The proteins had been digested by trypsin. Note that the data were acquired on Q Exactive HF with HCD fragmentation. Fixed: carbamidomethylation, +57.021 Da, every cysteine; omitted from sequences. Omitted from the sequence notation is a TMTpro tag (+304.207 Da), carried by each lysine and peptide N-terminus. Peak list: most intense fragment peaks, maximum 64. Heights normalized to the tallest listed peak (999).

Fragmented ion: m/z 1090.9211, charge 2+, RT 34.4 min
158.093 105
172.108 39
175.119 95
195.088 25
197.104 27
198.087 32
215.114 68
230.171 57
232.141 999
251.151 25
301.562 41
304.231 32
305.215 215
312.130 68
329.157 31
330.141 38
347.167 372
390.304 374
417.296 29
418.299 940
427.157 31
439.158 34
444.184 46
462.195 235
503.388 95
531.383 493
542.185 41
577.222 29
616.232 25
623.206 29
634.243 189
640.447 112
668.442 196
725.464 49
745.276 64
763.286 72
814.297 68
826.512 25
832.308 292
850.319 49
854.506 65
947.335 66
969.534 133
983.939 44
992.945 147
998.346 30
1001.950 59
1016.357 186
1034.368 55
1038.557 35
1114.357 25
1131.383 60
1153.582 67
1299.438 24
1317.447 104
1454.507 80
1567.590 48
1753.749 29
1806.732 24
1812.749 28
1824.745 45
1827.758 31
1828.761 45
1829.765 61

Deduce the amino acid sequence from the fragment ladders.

A precursor at m/z 1090.9211 with charge 2+ means a neutral mass of 2179.828 Da.

Stepping through the y ions from the C-terminus, beginning from water plus a proton (19.018):
y1 175.119: +156.101 = R
y2 232.141: +57.022 = G
y3 347.167: +115.026 = D
y4 462.195: +115.028 = D
y5 577.222: +115.027 = D
y6 634.243: +57.021 = G
y7 763.286: +129.043 = E
From the final y ion to the full peptide (MH+): 1417.55 = a gap, not read here

In the b series, reading runs from the N-terminus and begins at a proton (1.007):
b1 418.299: +417.292 = L/I with the terminal +304.21
b2 531.383: +113.084 = L/I
b3 668.442: +137.059 = H
b4 725.464: +57.022 = G
b5 854.506: +129.042 = E
b6 969.534: +115.028 = D

Given the precursor mass, the b ion at 969.534 and the y ion at 763.286 break bonds that are 449.02 apart: a gap, not read here

Together the steps give LLHGED[gap 449.02]EGDDDGR, with each open stretch written as its mass. Leu and Ile weigh the same, so both are written L.

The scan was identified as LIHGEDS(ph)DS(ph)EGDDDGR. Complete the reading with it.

The gap of 449.02 is S(ph)DS(ph), calculated 449.024.
Peptide mass: 2179.827 Da (calculated).

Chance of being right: 99%
Annotated peaks:
158.093  y1-NH3
175.119  y1
195.088  HG internal
215.114  y2-NH3
232.141  y2
251.151  IH internal
305.215  cleaved tag
329.157  y3-H2O
330.141  y3-NH3
347.167  y3
390.304  a1
418.299  b1
439.158  HGED internal
444.184  y4-H2O
462.195  y4
503.388  a2
531.383  b2
577.222  y5
616.232  y6-H2O
634.243  y6
640.447  a3
668.442  b3
725.464  b4
745.276  y7-H2O
763.286  y7
826.512  a5
832.308  y8-H3PO4
854.506  b5
947.335  y9-H3PO4
969.534  b6
1038.557  b7-H3PO4
1153.582  b8-H3PO4